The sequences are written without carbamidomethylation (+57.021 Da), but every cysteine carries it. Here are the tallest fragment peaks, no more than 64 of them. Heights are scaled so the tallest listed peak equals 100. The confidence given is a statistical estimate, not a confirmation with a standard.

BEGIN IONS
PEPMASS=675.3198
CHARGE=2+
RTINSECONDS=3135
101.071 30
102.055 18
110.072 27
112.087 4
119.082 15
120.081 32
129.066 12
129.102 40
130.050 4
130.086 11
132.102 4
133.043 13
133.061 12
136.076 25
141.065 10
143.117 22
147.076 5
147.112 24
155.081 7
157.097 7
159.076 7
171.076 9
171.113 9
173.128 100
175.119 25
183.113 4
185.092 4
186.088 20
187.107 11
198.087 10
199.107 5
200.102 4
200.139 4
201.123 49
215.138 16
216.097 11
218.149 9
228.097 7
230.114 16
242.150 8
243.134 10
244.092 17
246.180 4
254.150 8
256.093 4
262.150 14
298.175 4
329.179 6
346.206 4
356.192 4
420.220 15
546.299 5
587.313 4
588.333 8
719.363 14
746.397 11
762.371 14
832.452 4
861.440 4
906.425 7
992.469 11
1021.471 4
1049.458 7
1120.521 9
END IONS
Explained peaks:
* 101.071 = immonium Q
* 102.055 = immonium E
* 129.102 = y1-H2O
* 130.086 = y1-NH3
* 133.043 = immonium C(cam)
* 147.112 = y1
* 173.128 = a2
* 183.113 = b2-H2O
* 200.139 = y2-H2O
* 201.123 = b2
* 218.149 = y2
* 329.179 = y3-NH3
* 346.206 = y3
* 588.333 = y5
* 746.397 = y7
* 906.425 = y8
First choice: SLDQCSAELQAK
Match probability: 0.99
Could also be: n/a
Mods: only the fixed ones; Calculated monoisotopic mass: 1348.6293 Da; Matched intensity: 40%; Backbone bonds with an ion: 7 of 11; From protein: carbonyl reductase (NADPH) (cbr1l, A0A8N7UZW2); Residues: 146-157; Precursor neutral mass: 1348.625 Da

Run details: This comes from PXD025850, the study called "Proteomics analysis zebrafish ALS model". Material from Danio rerio was analysed. Recorded for this sample: material: whole larvae; time: 6 days post fertilization. The digesting enzyme was trypsin. Acquisition instrument: Q Exactive.